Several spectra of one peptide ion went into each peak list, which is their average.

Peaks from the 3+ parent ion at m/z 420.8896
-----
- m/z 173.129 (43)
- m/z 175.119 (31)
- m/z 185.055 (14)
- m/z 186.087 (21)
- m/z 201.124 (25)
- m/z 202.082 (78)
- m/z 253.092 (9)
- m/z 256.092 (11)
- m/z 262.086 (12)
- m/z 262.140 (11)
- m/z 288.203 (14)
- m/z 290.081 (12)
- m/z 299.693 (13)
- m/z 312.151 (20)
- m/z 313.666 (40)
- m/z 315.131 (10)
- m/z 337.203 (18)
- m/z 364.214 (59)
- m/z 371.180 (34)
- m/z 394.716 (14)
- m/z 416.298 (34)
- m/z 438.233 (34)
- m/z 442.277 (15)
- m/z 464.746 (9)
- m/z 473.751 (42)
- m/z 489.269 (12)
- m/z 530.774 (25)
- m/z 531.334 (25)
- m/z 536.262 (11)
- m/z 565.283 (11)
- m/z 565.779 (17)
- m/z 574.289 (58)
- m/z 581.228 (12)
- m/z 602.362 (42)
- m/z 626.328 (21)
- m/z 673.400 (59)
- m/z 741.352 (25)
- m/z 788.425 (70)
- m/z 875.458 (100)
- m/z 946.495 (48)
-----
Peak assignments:
m/z 175.119: y1 +R
m/z 288.203: y2 +L
m/z 416.298: y3 +K
m/z 602.362: y5 +AD
m/z 673.400: y6 +A
m/z 337.203: y6++
m/z 788.425: y7 +D
m/z 394.716: y7++
m/z 875.458: y8 +S
m/z 438.233: y8++
m/z 946.495: y9 +A
m/z 473.751: y9++
m/z 530.774: y10++ +N
m/z 574.289: y11++ +S
m/z 201.124: b2 +IS
m/z 464.746: y9-H2O++
m/z 565.283: y11-H2O++
m/z 565.779: y11-NH3++
m/z 173.129: a2
m/z 186.087: internal-NA
m/z 202.082: internal-SN
Ranking:
1) ISNASDAADKLR, 0.99
Chemical formula: C51H89N17O20
Calculated monoisotopic mass: 1259.6470 Da
Share of listed intensity explained: 68%
Cleavages seen: 10 of 11
From protein: Chaperone protein HtpG (htpG, P0A6Z3)
Protein positions: 36-47

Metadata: The sample was obtained from Escherichia coli. The fragments were produced by HCD.